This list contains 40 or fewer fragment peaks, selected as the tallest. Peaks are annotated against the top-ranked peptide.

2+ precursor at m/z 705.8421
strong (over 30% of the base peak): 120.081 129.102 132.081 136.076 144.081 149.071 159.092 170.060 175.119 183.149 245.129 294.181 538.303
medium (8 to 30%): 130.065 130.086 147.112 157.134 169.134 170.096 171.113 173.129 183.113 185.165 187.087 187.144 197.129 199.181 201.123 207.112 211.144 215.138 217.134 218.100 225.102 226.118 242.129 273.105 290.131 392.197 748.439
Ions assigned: 147.112 is y(1) +K | 294.181 is y(2) +F | 538.303 is y(4) +PF | 748.439 is y(6) +PL | 129.102 is y(1)-H2O | 130.086 is y(1)-NH3 | 290.131 is a(2) | 392.197 is PFF internal | 120.081 is imm. F | 159.092 is imm. W
Ranked matches:
* WMDTEPLPFFK 90%
Modified residues: none; Theoretical neutral mass: 1409.6690 Da; Precursor error: +0.5 ppm; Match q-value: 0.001; Neutral mass: 1409.670 Da; Order not fixed by the main ion series: W1-E5, P6-L7, P8-F9

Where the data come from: Experimental condition: organism: wastewater treatment plant microbial community; extract: total protein, tryptic peptides. The protein sample was treated with trypsin for digestion. Tandem mass spectra were obtained on Q Exactive Plus by means of HCD fragmentation.